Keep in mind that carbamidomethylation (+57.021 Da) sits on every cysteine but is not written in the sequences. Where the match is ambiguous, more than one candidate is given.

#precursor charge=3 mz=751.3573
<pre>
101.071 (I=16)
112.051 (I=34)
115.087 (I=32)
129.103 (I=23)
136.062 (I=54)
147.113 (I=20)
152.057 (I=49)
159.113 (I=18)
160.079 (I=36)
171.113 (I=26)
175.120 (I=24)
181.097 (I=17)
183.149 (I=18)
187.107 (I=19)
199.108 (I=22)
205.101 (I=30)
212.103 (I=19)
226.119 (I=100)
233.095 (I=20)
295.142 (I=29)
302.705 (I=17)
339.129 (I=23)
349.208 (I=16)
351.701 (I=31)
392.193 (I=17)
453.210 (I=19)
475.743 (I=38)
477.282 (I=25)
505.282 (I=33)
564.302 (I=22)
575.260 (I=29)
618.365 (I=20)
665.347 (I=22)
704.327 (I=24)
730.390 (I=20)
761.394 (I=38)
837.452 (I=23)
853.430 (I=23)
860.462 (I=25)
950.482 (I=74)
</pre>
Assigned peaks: 147.113 = y(1), 349.208 = y(3), 564.302 = y(5), 665.347 = y(6), 853.430 = y(8), 950.482 = y(9), 475.743 = y(9)^2, 233.095 = b(2), 129.103 = y(1)-H2O, 205.101 = a(2), 226.119 = int PGA, 101.071 = Imm-Q
Top candidate: MTPQPGAS[Phospho]PIIEPTSTSQTTK 0.85; alternatively other 0.15
Formula: C92H155N24O37PS
Mass error: +2.5 ppm
Bond coverage: 7 of 20
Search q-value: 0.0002
Protein: Transcription factor Iwr1 domain-containing protein (NCU06248, Q7SBQ9)
Residues: 86-106

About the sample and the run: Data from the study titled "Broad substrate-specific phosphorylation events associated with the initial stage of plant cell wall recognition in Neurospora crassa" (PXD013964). Sample source (organism): Neurospora crassa. Sample details: strain: FGSC 2489; genotype: wild type; medium: Vogel's salts, pre-grown on 2% sucrose; treatment: D-glucose; dose: 2 mM; time: 2 minute; extract: IMAC phosphopeptide enrichment. The protein sample was treated with trypsin for digestion. Mass spectrometer used: Q Exactive.